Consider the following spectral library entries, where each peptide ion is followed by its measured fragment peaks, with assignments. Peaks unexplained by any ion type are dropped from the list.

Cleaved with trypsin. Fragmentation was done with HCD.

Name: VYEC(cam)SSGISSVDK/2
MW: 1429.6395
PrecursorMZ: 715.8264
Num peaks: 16
235.144 100 a2
258.145 13 internal SGI
262.141 13 y2
263.139 51 b2
265.120 9 internal YE-28
293.116 19 internal YE
361.215 12 y3
392.181 13 b3
448.240 14 y4
535.275 45 y5
705.386 15 y7
792.412 19 y8
879.457 49 y9
1039.468 53 y10
1150.505 14 y11-18
1168.509 41 y11
Chance of being right: 0.99

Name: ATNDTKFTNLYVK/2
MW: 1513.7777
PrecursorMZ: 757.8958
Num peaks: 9
173.092 42 b2
246.180 48 y2
402.161 33 b4
409.247 32 y3
737.419 46 y6
884.486 100 y7
993.458 51 b9
1012.573 50 y8
1113.641 36 y9
Chance of being right: 0.99

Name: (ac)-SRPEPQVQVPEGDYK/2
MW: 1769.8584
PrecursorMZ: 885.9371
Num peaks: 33
199.107 3 internal PE-28
227.102 8 internal PE
284.122 4 internal PEG
286.151 12 b2
292.164 6 y2-18
310.176 59 y2
399.151 25 internal PEGD
418.716 7 b7(2+)
425.201 6 y3
482.225 21 y4
484.253 3 a4
512.247 24 b4
562.214 9 internal PEGDY
611.269 2 y5
690.306 9 y6-18
708.320 100 y6
737.362 12 b6
807.387 11 y7
808.426 10 a7
836.426 15 b7
876.935 5 precursor-18(2+)
877.430 7 precursor-17(2+)
918.417 3 y8-17
964.485 28 b8
1034.513 4 y9
1035.558 69 a9
1046.533 4 b9-17
1063.552 71 b9
1289.643 13 b11
1461.700 53 b13
1485.723 4 y13
1486.718 5 y13 13C
1624.764 7 b14
Chance of being right: 0.99

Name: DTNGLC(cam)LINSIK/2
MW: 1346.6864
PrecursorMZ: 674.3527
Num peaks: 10
147.112 26 y1
172.072 30 internal NG
189.086 39 a2
199.070 37 b2-18
347.228 22 y3
388.148 39 b4
461.276 30 y4
574.356 34 y5
847.471 100 y7
1131.636 28 y10
Chance of being right: 0.99